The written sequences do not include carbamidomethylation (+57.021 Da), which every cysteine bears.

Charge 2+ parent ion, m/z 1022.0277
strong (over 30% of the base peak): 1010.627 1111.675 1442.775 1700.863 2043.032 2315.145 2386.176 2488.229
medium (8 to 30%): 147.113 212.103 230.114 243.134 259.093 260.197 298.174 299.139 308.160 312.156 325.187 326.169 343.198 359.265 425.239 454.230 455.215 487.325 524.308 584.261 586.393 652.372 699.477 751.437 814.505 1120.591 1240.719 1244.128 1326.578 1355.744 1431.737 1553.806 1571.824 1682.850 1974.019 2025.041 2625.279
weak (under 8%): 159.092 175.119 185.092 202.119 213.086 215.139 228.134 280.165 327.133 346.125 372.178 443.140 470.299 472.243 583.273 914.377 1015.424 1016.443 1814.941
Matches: {"QTIEESDETPVDIVQVLK": "99%"}
Formula: C88H147N21O34; Precursor error: -0.5 ppm; Share of listed intensity explained: 68%; Cleavages seen: 15 of 17; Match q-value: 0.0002; Measured neutral mass: 2042.041 Da
Matched peaks: 147.113 = y1, 202.119 = a2, 212.103 = b2-H2O, 213.086 = b2-NH3, 215.139 = internal TI, 228.134 = internal VQ, 230.114 = b2, 243.134 = internal IE, 259.093 = internal EE, 260.197 = y2, 312.156 = internal PVD, 325.187 = b3-H2O, 326.169 = b3-NH3, 343.198 = b3, 346.125 = internal EES, 359.265 = y3, 372.178 = internal IEE, 425.239 = internal PVDI, 454.230 = b4-H2O, 455.215 = b4-NH3, 470.299 = y4-NH3, 472.243 = b4, 487.325 = y4, 524.308 = internal PVDIV, 583.273 = b5-H2O, 584.261 = b5-NH3, 586.393 = y5, 652.372 = internal PVDIVQ, 699.477 = y6, 814.505 = y7, 914.377 = b8-H2O, 1010.627 = y9, 1015.424 = b9-H2O, 1111.675 = y10, 1240.719 = y11, 1326.578 = b12-H2O, 1355.744 = y12, 1442.775 = y13, 1553.806 = y14-H2O, 1571.824 = y14, 1682.850 = y15-H2O, 1700.863 = y15

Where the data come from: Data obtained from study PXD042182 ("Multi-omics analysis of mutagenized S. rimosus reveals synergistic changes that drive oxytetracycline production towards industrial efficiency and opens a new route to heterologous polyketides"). Species of origin: Streptomyces rimosus subsp. rimosus. Recorded for this sample: material: cells. Proteolysis was carried out with trypsin. The spectra were recorded on Q Exactive HF. Fragment peaks have been charge-reduced to 1+ wherever their charge could be determined.